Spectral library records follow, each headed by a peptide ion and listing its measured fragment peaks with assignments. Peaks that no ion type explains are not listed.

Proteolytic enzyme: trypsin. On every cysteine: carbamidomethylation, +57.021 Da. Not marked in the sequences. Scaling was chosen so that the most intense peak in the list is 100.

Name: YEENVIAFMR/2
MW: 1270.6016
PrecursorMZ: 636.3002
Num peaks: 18
265.113 71 a2
289.127 19 y2-NH3
293.107 85 b2
306.156 12 y2
490.254 10 y8^2+
508.203 7 a4
518.182 9 b4-H2O
524.260 99 y4
536.195 33 b4
627.309 12 p-H2O^2+
627.793 11 p-NH3^2+
736.405 54 y6
748.341 9 b6
850.455 100 y7
961.475 9 y8-H2O
979.498 29 y8
1108.542 18 y9
1271.600 78 p
Confidence in the match: almost certain, 99%